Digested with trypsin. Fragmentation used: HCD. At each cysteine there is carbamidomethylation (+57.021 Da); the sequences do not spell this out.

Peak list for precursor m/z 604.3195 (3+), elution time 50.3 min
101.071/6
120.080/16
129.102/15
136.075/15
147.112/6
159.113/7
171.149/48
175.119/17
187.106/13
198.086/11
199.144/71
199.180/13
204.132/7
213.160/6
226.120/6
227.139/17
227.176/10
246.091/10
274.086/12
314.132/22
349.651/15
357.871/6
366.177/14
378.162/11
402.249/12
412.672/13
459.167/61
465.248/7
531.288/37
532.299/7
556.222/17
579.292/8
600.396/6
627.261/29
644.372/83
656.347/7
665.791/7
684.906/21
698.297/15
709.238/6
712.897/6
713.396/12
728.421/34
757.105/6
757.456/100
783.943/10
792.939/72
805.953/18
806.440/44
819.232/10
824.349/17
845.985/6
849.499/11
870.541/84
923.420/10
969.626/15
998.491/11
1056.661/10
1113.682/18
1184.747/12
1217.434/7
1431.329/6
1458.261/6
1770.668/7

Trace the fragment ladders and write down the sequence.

Since the precursor at m/z 604.3195 has charge 3+, its neutral mass is 1809.937 Da.

Reading the y ions from the C-terminus, with water plus a proton (19.018) as the start:
y1 175.119: +156.101 = R
y3 402.249: +227.130 = a gap, perhaps A + R, or L/I + N, or Q + V
y4 531.288: +129.039 = E
y5 644.372: +113.084 = L/I
y6 757.456: +113.084 = L/I
y7 870.541: +113.085 = L/I
y8 969.626: +99.085 = V
y9 1056.661: +87.035 = S
y10 1113.682: +57.021 = G
Last y ion to whole peptide (MH+): 697.26 = an open gap

Series: b; read from: N-terminus; start: a proton (1.007):
b? 274.086: +273.079 = an open gap
b? 459.167: +185.081 = a gap, perhaps A + N, or G + Q
b? 556.222: +97.055 = P
b? 627.261: +71.039 = A
b? 698.297: +71.036 = A

Reading, N- to C-terminus: <gap 273.079><gap 185.081>PAAGSVLLLE<gap 227.130>R (unresolved stretches are given as masses). Any L could be I.

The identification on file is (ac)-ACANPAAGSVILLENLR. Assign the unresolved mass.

273.079 Da is (ac)-AC(cam), whose residues add up to 273.078.
185.081 Da is AN, whose residues add up to 185.080.
227.130 Da is NL, whose residues add up to 227.127.
The whole peptide comes to 1809.941 Da, against 1809.937 measured.

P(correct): 99%
Annotation: 175.119 is y1, 199.180 is internal-IL-28, 213.160 is internal-VI, 227.176 is internal-IL, 246.091 is a2, 274.086 is b2, 402.249 is y3, 459.167 is b4, 531.288 is y4, 556.222 is b5, 627.261 is b6, 644.372 is y5, 698.297 is b7, 757.456 is y6, 824.349 is b9-18, 870.541 is y7, 923.420 is b10-18, 969.626 is y8, 1056.661 is y9, 1113.682 is y10